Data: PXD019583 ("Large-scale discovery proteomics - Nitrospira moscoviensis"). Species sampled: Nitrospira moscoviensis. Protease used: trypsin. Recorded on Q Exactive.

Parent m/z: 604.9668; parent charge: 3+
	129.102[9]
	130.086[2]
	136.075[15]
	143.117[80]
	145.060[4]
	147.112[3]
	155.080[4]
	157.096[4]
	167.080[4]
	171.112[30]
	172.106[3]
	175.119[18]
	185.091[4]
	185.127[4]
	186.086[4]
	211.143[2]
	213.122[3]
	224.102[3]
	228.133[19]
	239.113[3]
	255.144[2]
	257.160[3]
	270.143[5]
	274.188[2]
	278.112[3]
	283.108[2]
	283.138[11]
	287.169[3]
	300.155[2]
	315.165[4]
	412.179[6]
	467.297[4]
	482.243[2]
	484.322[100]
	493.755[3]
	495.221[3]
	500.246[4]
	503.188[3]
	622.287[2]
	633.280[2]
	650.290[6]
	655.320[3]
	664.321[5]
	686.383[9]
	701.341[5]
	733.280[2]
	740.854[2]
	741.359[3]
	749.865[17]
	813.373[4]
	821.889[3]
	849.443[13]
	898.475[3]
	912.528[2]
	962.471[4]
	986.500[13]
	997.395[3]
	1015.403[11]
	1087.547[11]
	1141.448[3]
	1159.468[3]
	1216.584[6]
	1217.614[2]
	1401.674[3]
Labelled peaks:
* 484.322 = y4
* 143.117 = a2
* 171.112 = b2
* 228.133 = b3
* 175.119 = y1
* 749.865 = y13²⁺
* 136.075 = immonium Y
* 849.443 = y7
* 986.500 = y8
* 283.138 = int. PGQ
* 1087.547 = y9
* 686.383 = y6
* 129.102 = int. VG-CO
* 412.179 = int. PGQE
* 650.290 = int. PGQETH
* 1216.584 = y10
* 701.341 = y12²⁺
* 664.321 = y11-NH3²⁺
* 145.060 = int. GS
* 185.091 = int. SP
* 157.096 = int. VG
* 813.373 = y15-NH3²⁺
* 467.297 = y4-NH3
* 155.080 = int. PG
* 167.080 = int. SP-H2O
* 186.086 = int. GQ
* 315.165 = b4
* 257.160 = y2-NH3
* 741.359 = y13-H2O²⁺+i
* 503.188 = int. HYSD
* 821.889 = y15²⁺
* 1401.674 = y12
* 493.755 = y8²⁺
* 239.113 = int. TH
* 287.169 = a4
* 211.143 = int. PL
* 274.188 = y2
* 740.854 = y13-H2O²⁺
Call: AVGSPGQETHYSDPLVR
Estimated confidence: firm, 99%
Mods: none; Formula: C78H121N23O27; Intensity explained: 84%; Cleavages seen: 12 of 16; From protein: Methyltransferase FkbM domain-containing protein (NITMOv2_3503, A0A0K2GG09); Position in protein: 126-142; Protein's organism: Nitrospira moscoviensis; Observed mass: 1811.879 Da; Order not fixed by the main ion series: A1-V2, G6-Q7, S12-D13, P14-L15